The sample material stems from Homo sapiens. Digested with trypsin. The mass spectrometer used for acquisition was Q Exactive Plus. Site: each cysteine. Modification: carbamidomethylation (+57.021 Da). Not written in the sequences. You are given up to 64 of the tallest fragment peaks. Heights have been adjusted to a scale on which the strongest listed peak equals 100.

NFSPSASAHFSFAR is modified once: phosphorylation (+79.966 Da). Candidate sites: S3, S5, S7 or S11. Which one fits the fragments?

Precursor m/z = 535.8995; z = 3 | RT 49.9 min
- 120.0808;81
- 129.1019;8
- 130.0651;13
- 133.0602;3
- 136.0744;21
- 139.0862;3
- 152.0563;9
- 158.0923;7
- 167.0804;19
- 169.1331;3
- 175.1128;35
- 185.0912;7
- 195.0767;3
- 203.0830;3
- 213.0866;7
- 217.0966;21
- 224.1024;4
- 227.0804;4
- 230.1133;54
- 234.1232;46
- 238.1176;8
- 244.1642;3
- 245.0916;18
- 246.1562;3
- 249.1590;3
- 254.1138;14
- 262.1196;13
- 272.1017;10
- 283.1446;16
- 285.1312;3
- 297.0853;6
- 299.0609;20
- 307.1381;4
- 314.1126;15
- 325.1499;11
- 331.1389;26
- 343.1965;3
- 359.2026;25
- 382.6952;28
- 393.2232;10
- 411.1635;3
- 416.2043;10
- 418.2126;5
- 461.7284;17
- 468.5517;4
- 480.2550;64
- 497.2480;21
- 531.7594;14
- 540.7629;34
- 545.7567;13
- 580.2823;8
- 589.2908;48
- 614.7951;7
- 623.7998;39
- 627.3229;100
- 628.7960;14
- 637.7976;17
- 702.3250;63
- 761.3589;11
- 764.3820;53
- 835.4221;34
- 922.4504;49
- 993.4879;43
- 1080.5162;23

It is S3, and not S5, that fits y(10)++ at 540.7629, y(11)++ at 589.2908 and y(10)+ at 1080.5162. Agreement with y(11)++ at 589.2908, y(8)+ at 922.4504 and y(9)+ at 993.4879 is found for S3 but not for S7. The assignment to S3 agrees with y(4)+ at 480.2550, y(5)+ at 627.3229 and y(6)+ at 764.3820, while the assignment to S11 does not. The modification is located at S3, i.e. NFS(+79.97)PSASAHFSFAR.

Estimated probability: 0.99
Assignments: [(246.1562, "y(2)+"), (393.2232, "y(3)+"), (480.2550, "y(4)+"), (627.3229, "y(5)+"), (764.3820, "y(6)+"), (382.6952, "y(6)++"), (835.4221, "y(7)+"), (418.2126, "y(7)++"), (922.4504, "y(8)+"), (461.7284, "y(8)++"), (993.4879, "y(9)+"), (497.2480, "y(9)++"), (1080.5162, "y(10)+"), (540.7629, "y(10)++"), (589.2908, "y(11)++"), (262.1196, "b(2)+"), (158.0923, "y(1)-NH3+"), (531.7594, "y(10)-H2O++"), (580.2823, "y(11)-H2O++"), (623.7998, "y(12)-H3PO4++"), (245.0916, "b(2)-NH3+"), (331.1389, "b(3)-H3PO4+"), (234.1232, "a(2)+"), (167.0804, "PS-H2O internal"), (185.0912, "PS internal"), (230.1133, "ASA internal"), (285.1312, "HF internal"), (120.0808, "imm(F)")]